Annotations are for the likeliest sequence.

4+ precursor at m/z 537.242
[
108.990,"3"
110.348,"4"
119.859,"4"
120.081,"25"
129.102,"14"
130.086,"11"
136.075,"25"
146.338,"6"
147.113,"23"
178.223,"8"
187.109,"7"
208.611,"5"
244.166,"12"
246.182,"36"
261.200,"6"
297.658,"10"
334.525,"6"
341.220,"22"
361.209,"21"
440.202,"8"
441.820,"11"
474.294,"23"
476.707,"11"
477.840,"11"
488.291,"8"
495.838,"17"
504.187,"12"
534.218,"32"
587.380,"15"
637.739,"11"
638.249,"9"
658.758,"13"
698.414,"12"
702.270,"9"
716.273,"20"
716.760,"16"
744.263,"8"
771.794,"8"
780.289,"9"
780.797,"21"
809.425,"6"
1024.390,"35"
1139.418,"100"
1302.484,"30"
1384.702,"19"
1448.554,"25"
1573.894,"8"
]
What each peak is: 1139.418 -> b_9+; 246.182 -> y_2+; 1024.390 -> b_8+; 1302.484 -> b_10+; 136.075 -> imm. Y; 474.294 -> y_4+; 147.113 -> y_1+; 361.209 -> y_3+; 587.380 -> y_5+; 129.102 -> y_1-H2O+; 698.414 -> y_6-NH3+; 130.086 -> y_1-NH3+
Candidate: DQMQQQLNDYEQLLDVK and a calcium ion in place of two protons (+37.947 Da), position not fixed by the fragments
Estimated confidence: very likely, 90%
From protein: Lamin-B1 (LMNB1, P20700); Position in protein: 351-367; Organism: Homo sapiens

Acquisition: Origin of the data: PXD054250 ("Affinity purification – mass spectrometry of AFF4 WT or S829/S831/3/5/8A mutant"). The sample under study is from Homo sapiens. Sample details: strain: HEK293T; material: cells; treatment: insulin; dose: 100 nM; time: 30 min; extract: anti-FLAG immunoprecipitation. The sample was digested using trypsin. What were the spectra measured on? Orbitrap Fusion Lumos. Fragment peaks have been charge-reduced to 1+ wherever their charge could be determined.